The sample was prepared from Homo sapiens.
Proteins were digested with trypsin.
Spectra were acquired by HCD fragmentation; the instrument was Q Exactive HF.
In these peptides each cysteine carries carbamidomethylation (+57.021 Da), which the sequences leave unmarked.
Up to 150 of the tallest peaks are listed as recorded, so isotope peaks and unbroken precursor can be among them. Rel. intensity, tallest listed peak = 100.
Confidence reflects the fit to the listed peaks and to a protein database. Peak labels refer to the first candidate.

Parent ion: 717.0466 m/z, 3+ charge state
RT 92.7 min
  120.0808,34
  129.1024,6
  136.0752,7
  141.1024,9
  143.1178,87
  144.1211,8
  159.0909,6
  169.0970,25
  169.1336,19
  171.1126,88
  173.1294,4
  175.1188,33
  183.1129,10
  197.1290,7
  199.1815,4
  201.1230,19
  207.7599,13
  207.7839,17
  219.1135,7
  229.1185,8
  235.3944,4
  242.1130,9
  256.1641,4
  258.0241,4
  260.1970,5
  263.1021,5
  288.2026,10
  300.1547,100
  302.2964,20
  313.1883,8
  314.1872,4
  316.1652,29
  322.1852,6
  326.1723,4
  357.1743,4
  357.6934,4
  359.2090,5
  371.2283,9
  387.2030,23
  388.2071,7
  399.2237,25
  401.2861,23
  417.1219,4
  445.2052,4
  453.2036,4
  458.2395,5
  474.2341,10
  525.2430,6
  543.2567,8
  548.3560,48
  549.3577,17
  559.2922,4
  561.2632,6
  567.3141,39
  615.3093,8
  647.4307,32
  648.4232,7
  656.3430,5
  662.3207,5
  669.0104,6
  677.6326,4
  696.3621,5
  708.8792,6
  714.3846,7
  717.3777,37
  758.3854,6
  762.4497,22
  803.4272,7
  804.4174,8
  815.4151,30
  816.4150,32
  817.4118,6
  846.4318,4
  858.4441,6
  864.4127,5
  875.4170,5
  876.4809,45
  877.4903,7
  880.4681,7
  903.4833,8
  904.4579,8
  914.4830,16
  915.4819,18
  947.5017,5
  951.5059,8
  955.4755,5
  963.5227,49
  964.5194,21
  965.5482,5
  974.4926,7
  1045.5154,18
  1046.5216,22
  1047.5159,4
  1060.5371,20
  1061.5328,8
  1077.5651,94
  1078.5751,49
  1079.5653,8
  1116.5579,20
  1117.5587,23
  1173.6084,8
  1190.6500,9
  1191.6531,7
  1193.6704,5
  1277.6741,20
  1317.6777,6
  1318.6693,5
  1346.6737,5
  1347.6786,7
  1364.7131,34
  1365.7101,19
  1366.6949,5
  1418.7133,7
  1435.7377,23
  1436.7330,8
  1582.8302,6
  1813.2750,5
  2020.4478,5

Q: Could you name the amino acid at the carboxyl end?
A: Arginine, written R.

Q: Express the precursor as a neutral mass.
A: 2148.118 Da, i.e. (m/z − 1.00728) × 3.

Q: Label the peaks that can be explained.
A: 120.0808 -> imm. F, 141.1024 -> int(PA-CO), 143.1178 -> a2, 144.1211 -> a2 M+1, 169.0970 -> int(PA), 169.1336 -> int(VP-CO), 171.1126 -> b2, 173.1294 -> int(SL-CO), 175.1188 -> y1, 183.1129 -> int(SL-H2O), 197.1290 -> int(VP), 201.1230 -> int(SL), 219.1135 -> int(AF), 229.1185 -> int(VE), 288.2026 -> y2, 300.1547 -> b3, 316.1652 -> int(PAF), 326.1723 -> int(EVP), 371.2283 -> a4, 387.2030 -> int(PAFA), 388.2071 -> int(PAFA) M+1, 399.2237 -> b4, 401.2861 -> y3, 474.2341 -> int(PAFAS), 548.3560 -> y4, 549.3577 -> y4 M+1, 561.2632 -> int(PAFASS), 567.3141 -> b6, 647.4307 -> y5, 696.3621 -> b7-H2O, 714.3846 -> b7, 762.4497 -> y6, 963.5227 -> y8, 964.5194 -> y8 M+1, 1060.5371 -> y9-NH3, 1061.5328 -> y9-NH3 M+1, 1077.5651 -> y9, 1078.5751 -> y9 M+1, 1190.6500 -> y10, 1191.6531 -> y10 M+1, 1277.6741 -> y11, 1347.6786 -> y12-NH3, 1364.7131 -> y12, 1365.7101 -> y12 M+1, 1418.7133 -> y13-NH3, 1435.7377 -> y13, 1436.7330 -> y13 M+1, 1582.8302 -> y14

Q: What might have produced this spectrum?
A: AVEVPAFASSLNSNDVFLLR (99%)
Looks chimeric with: SGPVEDFVSLAMVGGHLEFR (3+, m/z 716.36): 242.1130 -> b3, 322.1852 -> y2, 815.4151 -> y7, 914.4830 -> y8, 1116.5579 -> y10